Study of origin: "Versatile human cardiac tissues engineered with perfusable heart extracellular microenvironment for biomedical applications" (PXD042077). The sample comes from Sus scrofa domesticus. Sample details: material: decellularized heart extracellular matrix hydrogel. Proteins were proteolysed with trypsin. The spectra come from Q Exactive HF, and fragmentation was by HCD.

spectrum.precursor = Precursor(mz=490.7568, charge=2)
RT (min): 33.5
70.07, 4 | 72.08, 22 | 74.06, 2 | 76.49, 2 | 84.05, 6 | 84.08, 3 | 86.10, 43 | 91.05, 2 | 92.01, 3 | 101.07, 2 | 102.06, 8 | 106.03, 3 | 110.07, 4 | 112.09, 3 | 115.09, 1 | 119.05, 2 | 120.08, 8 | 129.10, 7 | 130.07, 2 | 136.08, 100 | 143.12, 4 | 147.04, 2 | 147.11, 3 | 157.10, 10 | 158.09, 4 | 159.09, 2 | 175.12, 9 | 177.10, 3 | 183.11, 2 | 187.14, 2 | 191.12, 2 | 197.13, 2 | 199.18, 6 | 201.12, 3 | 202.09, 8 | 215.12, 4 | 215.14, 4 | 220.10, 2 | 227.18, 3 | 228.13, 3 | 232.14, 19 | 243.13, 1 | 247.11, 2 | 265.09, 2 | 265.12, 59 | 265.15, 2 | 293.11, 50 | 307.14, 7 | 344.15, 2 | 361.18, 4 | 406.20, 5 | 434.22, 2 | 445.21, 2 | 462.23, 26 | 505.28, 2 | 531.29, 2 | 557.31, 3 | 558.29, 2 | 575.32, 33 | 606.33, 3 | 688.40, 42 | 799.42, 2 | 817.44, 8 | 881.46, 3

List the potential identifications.
YEILTEGR - 0.99

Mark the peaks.
imm. Y at 136.08, a2 at 265.12, b2 at 293.11, imm. L/I at 86.10, y6 at 688.40, y5 at 575.32, y4 at 462.23, y2 at 232.14, y1 at 175.12, y7 at 817.44, imm. E at 102.06, IL-CO internal at 199.18, imm. E-H2O at 84.05, y2-NH3 at 215.12, y3 at 361.18, y1-NH3 at 158.09, LT internal at 215.14, IL internal at 227.18, imm. R-NH3 at 112.09, y5-H2O at 557.31, y7-H2O at 799.42, y5-NH3 at 558.29, imm. T at 74.06, LT-H2O internal at 197.13, y4-NH3 at 445.21, LT-CO internal at 187.14, y3-NH3 at 344.15, EI internal at 243.13

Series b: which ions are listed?
b2.

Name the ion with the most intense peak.
At m/z 136.08: imm. Y, corresponding to the immonium ion of tyrosine.